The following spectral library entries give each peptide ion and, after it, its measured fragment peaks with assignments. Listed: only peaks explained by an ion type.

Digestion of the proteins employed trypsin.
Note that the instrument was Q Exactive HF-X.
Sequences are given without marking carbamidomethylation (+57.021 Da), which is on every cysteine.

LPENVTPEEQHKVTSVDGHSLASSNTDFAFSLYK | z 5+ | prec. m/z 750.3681
110.071 12 immonium H
120.081 100 immonium F
129.102 32 y1-H2O
130.086 8 y1-NH3
136.075 29 immonium Y
147.113 17 y1
183.149 13 a2
191.117 8 int FA-CO
211.144 11 b2
219.113 8 int FA
227.102 9 int PE
235.107 9 int FS
310.175 22 y2
341.145 9 int PEN
440.214 9 int PENV
454.229 8 b4
510.292 26 y4
525.302 9 a5
553.299 12 b5
654.345 9 b6
657.360 57 y5
701.850 9 b12++
728.397 58 y6
729.021 10 b20+++
790.395 18 b22+++
875.465 51 y7
886.431 8 b25+++
952.465 9 b17++
958.454 16 b27+++
990.490 23 y8
Estimated confidence: very high